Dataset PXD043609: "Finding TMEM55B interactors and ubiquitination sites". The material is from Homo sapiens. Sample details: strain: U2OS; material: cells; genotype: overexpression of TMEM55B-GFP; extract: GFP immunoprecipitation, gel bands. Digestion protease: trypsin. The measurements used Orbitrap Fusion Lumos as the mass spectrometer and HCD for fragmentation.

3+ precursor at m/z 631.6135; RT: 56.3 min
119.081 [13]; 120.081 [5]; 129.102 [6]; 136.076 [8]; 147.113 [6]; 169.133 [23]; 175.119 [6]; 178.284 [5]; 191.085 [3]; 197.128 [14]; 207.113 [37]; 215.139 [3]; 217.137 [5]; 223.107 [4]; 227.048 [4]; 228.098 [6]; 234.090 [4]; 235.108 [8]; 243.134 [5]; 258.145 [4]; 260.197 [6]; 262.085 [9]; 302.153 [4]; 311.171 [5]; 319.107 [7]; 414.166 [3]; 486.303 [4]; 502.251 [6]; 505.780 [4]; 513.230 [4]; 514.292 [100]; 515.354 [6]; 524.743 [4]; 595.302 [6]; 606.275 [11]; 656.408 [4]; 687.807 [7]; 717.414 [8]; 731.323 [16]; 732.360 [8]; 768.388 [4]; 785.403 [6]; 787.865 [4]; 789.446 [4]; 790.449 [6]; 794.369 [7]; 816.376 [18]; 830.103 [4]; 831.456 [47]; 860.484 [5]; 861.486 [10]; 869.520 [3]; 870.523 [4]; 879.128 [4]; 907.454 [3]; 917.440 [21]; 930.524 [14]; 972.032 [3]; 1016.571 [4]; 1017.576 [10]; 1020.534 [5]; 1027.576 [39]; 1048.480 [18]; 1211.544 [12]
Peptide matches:
* TC(cam)GLSYYMGQHC(cam)FIR, very high
Modifications: carbamidomethylation on C2 and carbamidomethylation on C12
Mass error: +1.0 ppm
Backbone bonds with an ion: 10 of 14
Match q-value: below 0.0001
Taxon: Homo sapiens
Observed mass: 1891.819 Da
Order not fixed by the main ion series: T1-C2, G9-Q10, C12-I14
Fragment ions: [(120.081, "imm(F)"), (136.076, "imm(Y)"), (175.119, "y1"), (234.090, "a2"), (258.145, "int. GLS"), (262.085, "b2"), (319.107, "b3"), (414.166, "int. SYY"), (524.743, "y8^2"), (595.302, "y4"), (606.275, "y9^2"), (687.807, "y10^2"), (731.323, "y11^2"), (732.360, "y5"), (787.865, "y12^2"), (816.376, "y13^2"), (917.440, "y7"), (1048.480, "y8"), (1211.544, "y9")]